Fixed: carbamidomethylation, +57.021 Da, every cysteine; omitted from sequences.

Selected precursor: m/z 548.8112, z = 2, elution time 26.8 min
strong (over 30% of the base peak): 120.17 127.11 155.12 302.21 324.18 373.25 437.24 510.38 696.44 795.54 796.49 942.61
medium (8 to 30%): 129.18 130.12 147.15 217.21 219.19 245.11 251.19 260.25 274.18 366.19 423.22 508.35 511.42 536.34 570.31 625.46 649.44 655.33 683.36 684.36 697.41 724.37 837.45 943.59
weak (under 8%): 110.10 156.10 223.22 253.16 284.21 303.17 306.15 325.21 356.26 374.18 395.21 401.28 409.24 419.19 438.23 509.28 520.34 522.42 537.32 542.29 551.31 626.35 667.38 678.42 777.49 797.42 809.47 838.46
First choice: GPFVADHLLK
Confidence: very strong
Alternative assignments: none in contention
Molecular formula: C52H81N13O13; Precursor mass error: +0.2 ppm; Bonds covered: 9 of 9; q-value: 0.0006; Residues whose order the peaks leave open: none
Peak annotations: y1 +K = 147.15 | y2 +L = 260.25 | y3 +L = 373.25 | y4 +H = 510.38 | y5 +D = 625.46 | y6 +A = 696.44 | y7 +V = 795.54 | y8 +F = 942.61 | y9^2+ +P = 520.34 | b2 +GP = 155.12 | b3 +F = 302.21 | b4 +V = 401.28 | b7 +ADH = 724.37 | b8 +L = 837.45 | y1-H2O = 129.18 | y3-NH3 = 356.26 | y6-H2O = 678.42 | y7-H2O = 777.49 | b3-H2O = 284.21 | a2 = 127.11 | a3 = 274.18 | a8 = 809.47 | H immonium = 110.10 | F immonium = 120.17 | y3 isotope = 374.18 | y4 isotope = 511.42 | y5 isotope = 626.35 | y6 isotope = 697.41 | y7 isotope = 796.49 | b8 isotope = 838.46 | y8 isotope = 943.59

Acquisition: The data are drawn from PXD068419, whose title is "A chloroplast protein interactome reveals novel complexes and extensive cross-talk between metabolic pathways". This one is from Chlamydomonas reinhardtii. Recorded for this sample: material: cells; genotype: expressing Venus-3xFLAG-tagged chloroplast protein; treatment: anti-FLAG affinity purification; medium: TP medium, air bubbling, 150 umol photons m-2 s-1 light; extract: FLAG pull-down eluate, in-gel tryptic digest. Enzymatic digestion was performed using trypsin. The mass spectrometer was Orbitrap Fusion Lumos. The fragment scans are low resolution (about ±0.5 m/z).